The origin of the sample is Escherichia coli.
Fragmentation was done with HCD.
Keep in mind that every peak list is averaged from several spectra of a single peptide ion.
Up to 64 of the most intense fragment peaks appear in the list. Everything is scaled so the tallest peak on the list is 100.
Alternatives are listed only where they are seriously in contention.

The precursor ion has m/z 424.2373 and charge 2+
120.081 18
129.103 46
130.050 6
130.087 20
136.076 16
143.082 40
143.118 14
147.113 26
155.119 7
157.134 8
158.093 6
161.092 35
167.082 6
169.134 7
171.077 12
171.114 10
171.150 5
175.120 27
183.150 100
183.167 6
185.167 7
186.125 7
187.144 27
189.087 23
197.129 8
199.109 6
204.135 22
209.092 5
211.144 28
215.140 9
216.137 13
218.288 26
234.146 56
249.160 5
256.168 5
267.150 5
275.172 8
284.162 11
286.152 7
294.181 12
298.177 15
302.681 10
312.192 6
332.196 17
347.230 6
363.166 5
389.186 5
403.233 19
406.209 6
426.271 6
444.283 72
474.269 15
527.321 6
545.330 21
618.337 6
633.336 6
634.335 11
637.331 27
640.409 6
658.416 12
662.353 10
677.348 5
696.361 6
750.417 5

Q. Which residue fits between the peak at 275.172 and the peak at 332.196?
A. Gap of 57.024 observed, consistent with residue mass 57.021 for glycine (G).

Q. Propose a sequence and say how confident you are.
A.
  PIYAAGAGK: 99%

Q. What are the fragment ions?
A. 129.103: y1-H2O, 130.087: y1-NH3, 136.076: Y immonium, 147.113: y1, 183.150: a2, 186.125: y2-H2O, 204.135: y2, 211.144: b2, 275.172: y3, 332.196: y4, 363.166: internal-YAAG, 403.233: y5, 474.269: y6, 637.331: y7, 750.417: y8

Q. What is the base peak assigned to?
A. m/z 183.150: a2, the first 2 residues (PI), charge 1+, minus CO.